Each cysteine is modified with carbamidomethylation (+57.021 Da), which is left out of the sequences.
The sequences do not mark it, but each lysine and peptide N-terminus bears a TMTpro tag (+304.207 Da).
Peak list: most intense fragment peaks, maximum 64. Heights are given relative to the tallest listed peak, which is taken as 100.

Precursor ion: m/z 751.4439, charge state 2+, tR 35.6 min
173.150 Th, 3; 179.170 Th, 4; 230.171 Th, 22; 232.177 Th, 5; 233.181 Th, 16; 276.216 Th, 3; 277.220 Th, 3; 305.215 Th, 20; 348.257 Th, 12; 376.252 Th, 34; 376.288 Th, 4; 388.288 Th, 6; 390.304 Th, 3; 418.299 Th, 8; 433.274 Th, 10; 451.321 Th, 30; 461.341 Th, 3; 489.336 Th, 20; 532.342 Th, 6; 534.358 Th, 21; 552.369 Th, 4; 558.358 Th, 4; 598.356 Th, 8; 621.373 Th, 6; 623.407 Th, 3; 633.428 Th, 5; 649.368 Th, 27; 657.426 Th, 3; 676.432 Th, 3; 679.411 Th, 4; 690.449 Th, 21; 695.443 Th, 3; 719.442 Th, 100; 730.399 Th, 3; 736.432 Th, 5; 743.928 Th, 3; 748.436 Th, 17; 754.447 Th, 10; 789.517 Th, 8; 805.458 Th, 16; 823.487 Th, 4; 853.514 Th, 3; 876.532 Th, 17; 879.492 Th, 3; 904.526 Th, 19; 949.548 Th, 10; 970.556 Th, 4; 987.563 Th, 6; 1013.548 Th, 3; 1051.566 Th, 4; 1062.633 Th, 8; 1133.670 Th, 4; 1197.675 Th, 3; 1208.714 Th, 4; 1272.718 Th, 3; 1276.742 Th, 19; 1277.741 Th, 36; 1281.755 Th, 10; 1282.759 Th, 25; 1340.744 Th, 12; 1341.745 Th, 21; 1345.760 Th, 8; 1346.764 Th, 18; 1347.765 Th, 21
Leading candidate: ALCVGVM(ox)K (confidence 99%)
Chemical formula: C53[13C]14H118N12[15N]4O17S2 | Intensity explained: 58% | Bond coverage: 7 of 7 | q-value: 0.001 | Neutral mass: 1500.873 Da | Peptide ends: one end was not made by the enzyme
Fragment annotation: 305.22 [intact tag]; 348.26 [a1]; 376.25 [b1]; 451.32 [y1]; 461.34 [a2]; 489.34 [b2]; 534.36 [y2-64]; 598.36 [y2]; 621.37 [a3]; 633.43 [y3-64]; 649.37 [b3]; 679.41 [y3-18]; 690.45 [y4-64]; 719.44 [precursor-64^2]; 736.43 [y4-18]; 748.44 [b4]; 754.45 [y4]; 789.52 [y5-64]; 805.46 [b5]; 853.51 [y5]; 876.53 [a6]; 904.53 [b6]; 949.55 [y6-64]; 987.56 [b7-64]; 1013.55 [y6]; 1051.57 [b7]; 1062.63 [y7-64]

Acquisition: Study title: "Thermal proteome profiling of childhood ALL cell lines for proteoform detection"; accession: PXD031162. The biological source of the sample is Homo sapiens. Sample conditions: material: cells; health: childhood B cell precursor acute lymphoblastic leukemia; extract: soluble protein after heat treatment; fraction: 56. Digest: trypsin. Instrument and fragmentation method: Q Exactive HF, HCD.